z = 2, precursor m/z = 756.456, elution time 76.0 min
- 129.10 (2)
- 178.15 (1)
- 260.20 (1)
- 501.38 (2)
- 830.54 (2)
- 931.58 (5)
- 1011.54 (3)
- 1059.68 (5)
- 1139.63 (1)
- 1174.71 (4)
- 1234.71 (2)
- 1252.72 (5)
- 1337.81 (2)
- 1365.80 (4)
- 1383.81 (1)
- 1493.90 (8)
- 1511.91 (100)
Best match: [Gln->pyro-Glu]-QLIDKTTLDKLLK (99%)
Mods: cyclisation to pyroglutamate on the N-terminus
Chemical formula: C69H122N16O21
Calculated monoisotopic mass: 1510.8970 Da
Cleavages seen: 8 of 12
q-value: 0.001
Source protein: Desmoplakin (DSP, P15924)
Location: 1984-1996
Taxon: Homo sapiens
Order taken from the database: Q1-I3, T7-D9
Fragment annotation:
- 260.20: y2
- 501.38: y4
- 830.54: y7
- 931.58: y8
- 1059.68: y9
- 1174.71: y10
- 1011.54: b9
- 1139.63: b10
- 1252.72: b11
- 1365.80: b12
- 129.10: y1-H2O
- 1234.71: b11-H2O
- 1337.81: a12
- 1511.91: p

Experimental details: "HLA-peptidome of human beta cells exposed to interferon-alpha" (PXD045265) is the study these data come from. Source organism: Homo sapiens. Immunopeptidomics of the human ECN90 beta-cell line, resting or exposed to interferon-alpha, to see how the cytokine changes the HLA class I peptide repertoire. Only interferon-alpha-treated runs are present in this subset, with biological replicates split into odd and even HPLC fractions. HLA-I immunoprecipitation with W6/32 antibody, peptides eluted in 10% acetic acid, fractionated by RP-HPLC (odd/even pools), analysed on Ultimate 3000 RSLCnano with Fusion Lumos, C18 column, DDA, label-free. Sample conditions: strain: ECN90 beta-cell line; material: pancreatic beta cells; treatment: interferon-alpha; fraction: odd HPLC fractions pool. Data were acquired on peptides that had not been treated with a protease.